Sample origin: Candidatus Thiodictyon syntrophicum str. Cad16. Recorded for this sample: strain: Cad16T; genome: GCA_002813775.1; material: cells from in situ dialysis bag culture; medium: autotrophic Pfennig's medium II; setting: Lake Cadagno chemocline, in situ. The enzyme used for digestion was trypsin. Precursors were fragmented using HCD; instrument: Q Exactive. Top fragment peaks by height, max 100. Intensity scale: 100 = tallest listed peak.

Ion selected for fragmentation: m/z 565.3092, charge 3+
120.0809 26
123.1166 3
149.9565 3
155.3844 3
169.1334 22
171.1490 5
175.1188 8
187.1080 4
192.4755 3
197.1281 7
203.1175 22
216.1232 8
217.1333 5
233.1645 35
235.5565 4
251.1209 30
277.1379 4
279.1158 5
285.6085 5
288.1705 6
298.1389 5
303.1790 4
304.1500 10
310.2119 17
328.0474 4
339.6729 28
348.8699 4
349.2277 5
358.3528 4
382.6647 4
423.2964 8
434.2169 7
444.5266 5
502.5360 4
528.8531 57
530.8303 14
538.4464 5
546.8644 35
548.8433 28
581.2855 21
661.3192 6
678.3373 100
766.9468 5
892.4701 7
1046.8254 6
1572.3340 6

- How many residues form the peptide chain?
  Number of residues: 14.

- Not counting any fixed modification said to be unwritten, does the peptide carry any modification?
  No, none to report.

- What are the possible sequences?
  1) FMPVLLTTLPFMQR - 99%

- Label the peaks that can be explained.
  120.0809	imm(F)
175.1188	y1
251.1209	a2
279.1158	b2
303.1790	y2
310.2119	internal-PVL
339.6729	y5++
423.2964	internal-PVLL
434.2169	y3
581.2855	y4
678.3373	y5
892.4701	y7

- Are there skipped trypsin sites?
  None present.

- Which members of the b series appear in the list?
  b2.

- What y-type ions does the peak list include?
  y1, y2, y3, y4, y5 and y7.